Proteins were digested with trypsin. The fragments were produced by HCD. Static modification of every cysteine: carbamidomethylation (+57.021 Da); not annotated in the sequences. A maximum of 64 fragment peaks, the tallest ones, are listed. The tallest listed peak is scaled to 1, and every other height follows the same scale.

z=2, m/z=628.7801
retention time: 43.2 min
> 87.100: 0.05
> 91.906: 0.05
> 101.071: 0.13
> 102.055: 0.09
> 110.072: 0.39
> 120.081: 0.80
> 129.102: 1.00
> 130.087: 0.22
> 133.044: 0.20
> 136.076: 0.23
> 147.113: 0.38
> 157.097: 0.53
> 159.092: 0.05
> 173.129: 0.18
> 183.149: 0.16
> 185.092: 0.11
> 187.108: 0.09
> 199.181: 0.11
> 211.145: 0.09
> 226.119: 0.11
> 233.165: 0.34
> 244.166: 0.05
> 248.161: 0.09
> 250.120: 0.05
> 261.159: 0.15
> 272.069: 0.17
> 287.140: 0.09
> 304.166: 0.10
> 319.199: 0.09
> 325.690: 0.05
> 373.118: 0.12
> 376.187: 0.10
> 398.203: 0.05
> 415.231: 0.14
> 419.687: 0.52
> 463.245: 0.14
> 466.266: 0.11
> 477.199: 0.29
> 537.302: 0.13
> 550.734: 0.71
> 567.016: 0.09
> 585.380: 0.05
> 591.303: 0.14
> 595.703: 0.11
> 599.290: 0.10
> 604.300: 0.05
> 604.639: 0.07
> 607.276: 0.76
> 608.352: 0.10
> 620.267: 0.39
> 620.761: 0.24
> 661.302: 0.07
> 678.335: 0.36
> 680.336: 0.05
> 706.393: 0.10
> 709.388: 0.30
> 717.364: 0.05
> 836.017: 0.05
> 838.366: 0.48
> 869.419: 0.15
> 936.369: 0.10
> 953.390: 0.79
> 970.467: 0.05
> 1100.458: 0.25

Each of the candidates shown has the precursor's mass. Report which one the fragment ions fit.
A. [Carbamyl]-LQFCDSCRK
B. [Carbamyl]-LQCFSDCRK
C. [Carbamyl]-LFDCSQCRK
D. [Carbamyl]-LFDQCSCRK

(C)
b and y ion matches: 5 for A, 5 for B, 12 for C and 10 for D.

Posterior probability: 99%
Ions assigned: 147.113 is y1, 463.245 is y3, 591.303 is y4, 678.335 is y5, 838.366 is y6, 419.687 is y6++, 953.390 is y7, 477.199 is y7++, 1100.458 is y8, 550.734 is y8++, 157.097 is b1, 304.166 is b2, 130.087 is y1-NH3, 661.302 is y5-NH3, 936.369 is y7-NH3, 129.102 is a1, 620.267 is precursor-NH3++, 101.071 is Imm-Q, 120.081 is Imm-F, 133.044 is Imm-C(cam)